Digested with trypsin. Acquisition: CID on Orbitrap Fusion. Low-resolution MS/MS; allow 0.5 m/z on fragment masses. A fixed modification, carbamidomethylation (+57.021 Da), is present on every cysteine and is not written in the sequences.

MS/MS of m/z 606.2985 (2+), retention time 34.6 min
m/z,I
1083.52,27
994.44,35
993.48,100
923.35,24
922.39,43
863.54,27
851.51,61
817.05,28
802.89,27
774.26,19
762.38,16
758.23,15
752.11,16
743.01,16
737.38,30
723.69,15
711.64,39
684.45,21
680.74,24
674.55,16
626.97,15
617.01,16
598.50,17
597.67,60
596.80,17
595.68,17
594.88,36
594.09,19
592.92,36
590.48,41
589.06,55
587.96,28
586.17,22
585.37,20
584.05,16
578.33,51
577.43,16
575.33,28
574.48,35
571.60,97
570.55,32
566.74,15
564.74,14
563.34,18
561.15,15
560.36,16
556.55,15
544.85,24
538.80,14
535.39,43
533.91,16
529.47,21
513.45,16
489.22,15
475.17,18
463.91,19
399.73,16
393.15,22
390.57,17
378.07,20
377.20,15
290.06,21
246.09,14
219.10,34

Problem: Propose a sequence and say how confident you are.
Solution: AM(+15.99)AANDTAGFVK 0.99

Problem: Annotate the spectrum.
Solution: y2 at 246.09, y3 at 393.15, y7 at 737.38, y8 at 851.51, y9 at 922.39, y10 at 993.48, b2 at 219.10, b3 at 290.06, b5 at 475.17, b8 at 762.38, precursor-H2O(2+) at 597.67, y9 isotope at 923.35, y10 isotope at 994.44

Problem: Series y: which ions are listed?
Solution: y2, y3, y7, y8, y9 and y10.

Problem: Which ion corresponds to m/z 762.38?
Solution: m/z 762.38 = b8; the first 8 residues (AMAANDTA), charge 1+.

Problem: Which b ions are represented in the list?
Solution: b2, b3, b5 and b8.